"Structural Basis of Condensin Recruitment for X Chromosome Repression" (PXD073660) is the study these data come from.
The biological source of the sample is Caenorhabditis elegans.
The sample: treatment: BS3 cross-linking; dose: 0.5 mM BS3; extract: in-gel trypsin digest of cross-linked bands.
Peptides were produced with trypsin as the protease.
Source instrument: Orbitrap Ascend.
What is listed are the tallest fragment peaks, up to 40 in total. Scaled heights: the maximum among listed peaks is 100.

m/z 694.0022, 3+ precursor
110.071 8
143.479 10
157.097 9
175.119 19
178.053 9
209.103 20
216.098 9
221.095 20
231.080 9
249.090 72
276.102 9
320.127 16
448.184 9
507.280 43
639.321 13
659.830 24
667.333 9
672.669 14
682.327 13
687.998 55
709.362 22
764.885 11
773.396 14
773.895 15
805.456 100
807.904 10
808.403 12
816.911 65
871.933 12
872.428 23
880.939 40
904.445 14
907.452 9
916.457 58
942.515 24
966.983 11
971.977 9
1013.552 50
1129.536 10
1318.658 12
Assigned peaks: y1 at 175.119, y6 at 805.456, y7 at 942.515, y8 at 1013.552, y8++ at 507.280, y10 at 1318.658, y10++ at 659.830, y11++ at 709.362, y12++ at 773.396, y13++ at 816.911, y14++ at 880.939, y15++ at 916.457, y16++ at 966.983, b2 at 249.090, b3 at 320.127, b4 at 448.184, y12-NH3++ at 764.885, y13-H2O++ at 807.904, y13-NH3++ at 808.403, y14-H2O++ at 871.933, y14-NH3++ at 872.428, y15-H2O++ at 907.452, b2-H2O at 231.080, a2 at 221.095, precursor-CH4SO+++ at 672.669, precursor-H2O+++ at 687.998, internal AH at 209.103, internal QS at 216.098, immonium H at 110.071, y12++ isotope at 773.895
Top candidate: M[Oxidation]TAQSQVSW[Dioxidation]AHPEYIKR [strong]
Mods: oxidation on M1 and dioxidation on W9
Molecular formula: C90H138N26O29S
Calculated monoisotopic mass: 2078.9844 Da
Error: +0.2 ppm
Bond coverage: 11 of 16
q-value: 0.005
Protein match: Zinc finger protein sdc-3 (sdc-3, P34706)
Neutral mass: 2078.985 Da
Order taken from the database: S8-W9, P12-K16